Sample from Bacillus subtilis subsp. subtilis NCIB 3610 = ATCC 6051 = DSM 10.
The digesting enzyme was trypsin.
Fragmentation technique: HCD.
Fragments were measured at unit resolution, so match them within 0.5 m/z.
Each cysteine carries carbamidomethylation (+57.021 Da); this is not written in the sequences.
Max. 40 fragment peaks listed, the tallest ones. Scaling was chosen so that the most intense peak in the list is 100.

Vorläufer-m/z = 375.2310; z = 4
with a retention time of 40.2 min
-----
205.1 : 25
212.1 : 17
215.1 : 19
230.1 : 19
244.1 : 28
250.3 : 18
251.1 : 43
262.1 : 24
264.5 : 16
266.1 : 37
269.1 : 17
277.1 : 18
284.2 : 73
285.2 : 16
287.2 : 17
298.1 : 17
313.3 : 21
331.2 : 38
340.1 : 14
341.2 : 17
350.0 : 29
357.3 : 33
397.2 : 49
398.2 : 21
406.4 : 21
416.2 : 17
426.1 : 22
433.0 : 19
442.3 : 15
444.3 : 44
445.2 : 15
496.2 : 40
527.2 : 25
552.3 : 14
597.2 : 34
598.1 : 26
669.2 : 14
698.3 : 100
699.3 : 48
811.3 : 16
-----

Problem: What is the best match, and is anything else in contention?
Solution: KTTLTAAITTVLHK, probability 99%

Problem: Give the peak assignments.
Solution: 212.1 -> b2-H2O | 230.1 -> b2 | 266.1 -> y2-H2O | 284.2 -> y2 | 331.2 -> b3 | 397.2 -> y3 | 406.4 -> y7++ | 416.2 -> a4 | 442.3 -> y8++ or b9-H2O++ | 444.3 -> b4 | 445.2 -> b4 isotope | 496.2 -> y4 | 527.2 -> b5-H2O | 597.2 -> y5 | 698.3 -> y6 | 699.3 -> y6 isotope | 811.3 -> y7

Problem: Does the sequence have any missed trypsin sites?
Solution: It contains 1, located after K1.